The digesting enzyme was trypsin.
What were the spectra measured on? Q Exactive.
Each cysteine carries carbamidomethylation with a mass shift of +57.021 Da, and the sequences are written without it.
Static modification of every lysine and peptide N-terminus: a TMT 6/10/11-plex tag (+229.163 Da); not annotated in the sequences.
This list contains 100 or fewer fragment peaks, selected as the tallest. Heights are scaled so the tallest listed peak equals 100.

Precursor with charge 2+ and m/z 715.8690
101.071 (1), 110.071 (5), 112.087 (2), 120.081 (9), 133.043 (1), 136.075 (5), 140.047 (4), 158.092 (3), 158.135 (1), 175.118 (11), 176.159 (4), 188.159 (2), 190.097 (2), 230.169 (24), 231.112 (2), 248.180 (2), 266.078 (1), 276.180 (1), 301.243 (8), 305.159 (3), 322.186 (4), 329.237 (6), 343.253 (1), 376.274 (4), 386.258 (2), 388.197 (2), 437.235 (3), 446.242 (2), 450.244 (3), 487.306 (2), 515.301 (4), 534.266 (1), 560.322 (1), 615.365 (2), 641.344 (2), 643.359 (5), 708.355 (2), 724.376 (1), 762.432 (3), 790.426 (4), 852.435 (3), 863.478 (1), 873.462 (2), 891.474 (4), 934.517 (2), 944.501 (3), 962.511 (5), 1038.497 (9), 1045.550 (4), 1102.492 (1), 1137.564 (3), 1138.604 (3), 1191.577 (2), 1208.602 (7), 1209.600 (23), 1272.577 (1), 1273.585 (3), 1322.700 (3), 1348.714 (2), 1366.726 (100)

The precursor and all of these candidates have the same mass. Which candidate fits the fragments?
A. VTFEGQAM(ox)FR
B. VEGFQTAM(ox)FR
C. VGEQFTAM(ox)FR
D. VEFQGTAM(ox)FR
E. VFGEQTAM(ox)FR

Select C (VGEQFTAM(ox)FR). Looking at matched b and y ions, we get 6 for A, 8 for B, 10 for C, 7 for D and 7 for E.

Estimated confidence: high
Peak annotations: 101.071 = imm Q, 112.087 = imm R-NH3, 120.081 = imm F, 158.092 = y1-NH3, 175.118 = y1, 230.169 = whole tag, 301.243 = a1, 305.159 = y2-NH3, 322.186 = y2, 329.237 = b1, 386.258 = b2, 487.306 = a3, 515.301 = b3, 615.365 = a4, 643.359 = b4, 724.376 = y6-CH4SO, 762.432 = a5, 790.426 = b5, 852.435 = y7-CH4SO, 863.478 = a6, 873.462 = b6-H2O, 891.474 = b6, 934.517 = a7, 944.501 = b7-H2O, 962.511 = b7, 1038.497 = y9-CH4SO, 1045.550 = b8-CH4SO, 1102.492 = y9